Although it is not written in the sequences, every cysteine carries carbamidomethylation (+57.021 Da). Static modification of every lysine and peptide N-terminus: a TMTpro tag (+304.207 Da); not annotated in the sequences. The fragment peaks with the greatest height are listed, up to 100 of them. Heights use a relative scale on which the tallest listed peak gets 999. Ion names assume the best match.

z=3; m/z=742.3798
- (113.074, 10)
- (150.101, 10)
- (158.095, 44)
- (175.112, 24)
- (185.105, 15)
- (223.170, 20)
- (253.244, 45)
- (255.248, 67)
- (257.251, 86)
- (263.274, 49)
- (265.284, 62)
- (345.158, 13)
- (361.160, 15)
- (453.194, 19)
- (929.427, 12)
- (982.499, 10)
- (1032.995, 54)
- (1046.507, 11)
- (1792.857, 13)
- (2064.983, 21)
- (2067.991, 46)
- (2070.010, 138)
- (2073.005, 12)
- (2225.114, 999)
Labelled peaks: 929.427 y8, 1792.857 y15, 982.499 b14 2+, 158.095 y1-NH3, 2225.114 p
Peptide call: QQQPRPEQPESQPESR
Estimated probability: 0.60

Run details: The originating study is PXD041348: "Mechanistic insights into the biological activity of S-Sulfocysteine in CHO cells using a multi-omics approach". Taxonomy: Cricetulus griseus. The sample: run type: fraction series; strain: CHO-K1 GS; material: cells; extract: tryptic peptides, high pH reversed-phase fraction; fraction: fraction 1. The digestion used trypsin. Instrument used: timsTOF Pro.